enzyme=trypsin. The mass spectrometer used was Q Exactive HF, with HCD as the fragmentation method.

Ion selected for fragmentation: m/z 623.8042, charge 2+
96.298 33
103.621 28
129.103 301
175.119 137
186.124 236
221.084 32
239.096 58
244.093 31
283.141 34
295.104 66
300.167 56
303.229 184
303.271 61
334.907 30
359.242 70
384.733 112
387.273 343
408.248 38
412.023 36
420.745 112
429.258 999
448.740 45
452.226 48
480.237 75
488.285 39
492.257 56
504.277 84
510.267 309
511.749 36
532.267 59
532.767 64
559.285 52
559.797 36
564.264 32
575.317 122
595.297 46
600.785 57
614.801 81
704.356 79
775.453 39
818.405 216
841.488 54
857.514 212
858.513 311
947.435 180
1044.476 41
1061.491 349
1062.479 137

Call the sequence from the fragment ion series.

Converting the precursor at m/z 623.8042 (2+) to neutral mass gives 1245.594 Da.

Start at 19.018 (water plus a proton) and follow the y series from the C-terminus:
y1 175.119: +156.101 = R
y? 359.242: +184.123 = perhaps A + L/I (order unknown)
y? 488.285: +129.043 = E
y? 575.317: +87.032 = S
y? 704.356: +129.039 = E
y? 818.405: +114.049 = N
y? 1061.491: +243.086 = perhaps D + Q, or E + N, or G + W (order unknown)
From the last y ion to the intact peptide (MH+): 185.11 = perhaps G + K (order unknown)

b ions in order from the N-terminus, measured from a proton (1.007):
b2 186.124: +185.117 = perhaps G + K (order unknown)
b3 300.167: +114.043 = N

The complement of y 818.405 lies 129.04 from b 300.167: E

Partial sequence: <gap 185.117>NENESE<gap 184.123>R.

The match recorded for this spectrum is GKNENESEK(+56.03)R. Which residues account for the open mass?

The gap of 185.117 is GK, calculated 185.116.
The gap of 184.123 is K(+56.03), calculated 184.121.
The peptide's calculated mass is 1245.595 Da.

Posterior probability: 90%
Peaks accounted for: y1 = 175.119, b2 = 186.124, b3-NH3 = 283.141, b3 = 300.167, y2 = 359.242, y3 = 488.285, y4 = 575.317, y9²⁺ = 595.297, precursor-H2O²⁺ = 614.801, y5 = 704.356, y6 = 818.405, y8 = 1061.491